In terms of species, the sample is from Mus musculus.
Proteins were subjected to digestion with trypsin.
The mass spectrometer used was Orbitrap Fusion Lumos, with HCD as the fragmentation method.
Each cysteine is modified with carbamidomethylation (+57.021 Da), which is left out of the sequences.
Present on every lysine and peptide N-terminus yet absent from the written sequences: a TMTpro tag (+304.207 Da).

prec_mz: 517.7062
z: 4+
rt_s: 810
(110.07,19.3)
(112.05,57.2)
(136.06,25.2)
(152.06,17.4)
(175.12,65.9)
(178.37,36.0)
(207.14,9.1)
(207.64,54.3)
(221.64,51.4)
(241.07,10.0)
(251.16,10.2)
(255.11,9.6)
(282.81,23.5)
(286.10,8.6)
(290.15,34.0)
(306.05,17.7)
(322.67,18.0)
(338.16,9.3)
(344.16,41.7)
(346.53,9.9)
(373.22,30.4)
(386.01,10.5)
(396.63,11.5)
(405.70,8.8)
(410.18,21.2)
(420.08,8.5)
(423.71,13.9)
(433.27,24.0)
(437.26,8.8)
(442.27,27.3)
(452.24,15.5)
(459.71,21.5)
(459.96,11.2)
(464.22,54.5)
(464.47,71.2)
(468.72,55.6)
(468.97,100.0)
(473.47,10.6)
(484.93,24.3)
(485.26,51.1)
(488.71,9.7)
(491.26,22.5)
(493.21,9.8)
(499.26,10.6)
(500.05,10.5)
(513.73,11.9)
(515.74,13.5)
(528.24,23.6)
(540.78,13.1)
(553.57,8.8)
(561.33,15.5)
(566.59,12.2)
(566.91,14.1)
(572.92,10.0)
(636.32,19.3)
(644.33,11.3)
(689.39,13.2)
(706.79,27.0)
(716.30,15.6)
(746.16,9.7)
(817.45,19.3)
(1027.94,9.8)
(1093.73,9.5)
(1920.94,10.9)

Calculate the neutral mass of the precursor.
2066.796 Da, found by subtracting 1.00728 from the m/z and multiplying the difference by 4.

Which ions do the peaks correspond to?
175.12: y1 +R
290.15: y2 +D
423.71: y6++
282.81: y6+++
442.27: b1 +H
221.64: b1++
644.33: b3 +SD
322.67: b3++
515.74: y8-H3PO4++
493.21: precursor-H3PO4++++
110.07: immonium H

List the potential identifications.
HSDT[Phospho]DS[Phospho]DRREDDR
How sure: 95%